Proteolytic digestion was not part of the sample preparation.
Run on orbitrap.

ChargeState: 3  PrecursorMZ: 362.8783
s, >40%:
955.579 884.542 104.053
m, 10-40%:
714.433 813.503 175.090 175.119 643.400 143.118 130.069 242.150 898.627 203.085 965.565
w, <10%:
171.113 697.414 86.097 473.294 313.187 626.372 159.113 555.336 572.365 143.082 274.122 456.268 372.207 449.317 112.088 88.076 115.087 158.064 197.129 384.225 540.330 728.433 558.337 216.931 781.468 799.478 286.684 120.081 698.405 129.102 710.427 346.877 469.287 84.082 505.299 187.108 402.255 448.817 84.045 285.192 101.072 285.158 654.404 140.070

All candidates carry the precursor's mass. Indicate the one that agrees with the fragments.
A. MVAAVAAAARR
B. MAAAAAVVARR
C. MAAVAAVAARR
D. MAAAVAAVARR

Best fit: C

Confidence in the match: confident, 99%
What each peak is: 175.119 (y1 +R) | 402.255 (y3 +AR) | 473.294 (y4 +A) | 572.365 (y5 +V) | 286.684 (y5^2+) | 643.400 (y6 +A) | 714.433 (y7 +A) | 813.503 (y8 +V) | 884.542 (y9 +A) | 955.579 (y10 +A) | 203.085 (b2 +MA) | 274.122 (b3 +A) | 456.268 (y4-NH3) | 555.336 (y5-NH3) | 626.372 (y6-NH3) | 697.414 (y7-NH3) | 175.090 (a2) | 115.087 (internal AA-CO) | 143.082 (internal AA) | 143.118 (internal AV-CO) | 171.113 (internal AV) | 242.150 (internal AAV) | 313.187 (internal AAVA) | 104.053 (imm(M)) | 112.088 (imm(R-NH3))